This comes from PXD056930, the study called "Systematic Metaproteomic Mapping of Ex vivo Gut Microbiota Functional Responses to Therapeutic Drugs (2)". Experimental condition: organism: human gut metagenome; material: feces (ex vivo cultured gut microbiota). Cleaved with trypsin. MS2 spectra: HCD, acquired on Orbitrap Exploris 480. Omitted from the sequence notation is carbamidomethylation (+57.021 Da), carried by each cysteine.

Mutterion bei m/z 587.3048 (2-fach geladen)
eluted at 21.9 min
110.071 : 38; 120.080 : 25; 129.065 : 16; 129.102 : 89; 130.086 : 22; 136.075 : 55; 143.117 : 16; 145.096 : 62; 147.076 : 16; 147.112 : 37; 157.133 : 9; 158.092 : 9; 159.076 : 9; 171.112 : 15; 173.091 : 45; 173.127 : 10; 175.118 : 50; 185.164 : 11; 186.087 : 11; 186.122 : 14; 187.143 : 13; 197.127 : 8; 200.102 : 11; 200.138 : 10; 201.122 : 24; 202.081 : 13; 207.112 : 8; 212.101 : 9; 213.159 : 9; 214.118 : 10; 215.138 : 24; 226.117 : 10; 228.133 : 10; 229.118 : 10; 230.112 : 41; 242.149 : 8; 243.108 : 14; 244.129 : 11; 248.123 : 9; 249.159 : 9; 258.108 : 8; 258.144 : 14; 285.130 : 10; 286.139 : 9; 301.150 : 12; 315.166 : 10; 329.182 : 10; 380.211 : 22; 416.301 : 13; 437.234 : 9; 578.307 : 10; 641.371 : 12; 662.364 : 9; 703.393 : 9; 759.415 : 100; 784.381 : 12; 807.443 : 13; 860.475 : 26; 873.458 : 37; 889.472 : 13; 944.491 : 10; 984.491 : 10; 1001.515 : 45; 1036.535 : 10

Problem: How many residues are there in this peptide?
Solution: 11 residues.

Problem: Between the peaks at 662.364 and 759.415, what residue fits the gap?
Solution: The residue mass of proline (P) is 97.053, which matches the gap of 97.051.

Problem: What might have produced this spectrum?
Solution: TAGANPMDLKR
P(correct): 99%

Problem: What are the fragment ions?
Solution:
ion	m/z
y(6)+	759.415
a(2)+	145.096
y(1)+	175.118
y(9)+	1001.515
b(2)+	173.091
b(3)+	230.112
y(7)+	873.458
y(6)++	380.211
GAN internal	243.108
b(4)+	301.150
AGA internal	200.102
y(9)-NH3+	984.491
y(8)+	944.491
b(3)-H2O+	212.101
y(1)-NH3+	158.092
y(5)+	662.364
y(7)++	437.234

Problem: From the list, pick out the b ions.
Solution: b2, b3 and b4.

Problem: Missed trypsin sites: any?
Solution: It contains 1, located after K10.

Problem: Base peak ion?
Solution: Ion: y(6)+. m/z: 759.415. Corresponds to the last 6 residues (PMDLKR), charge 1+.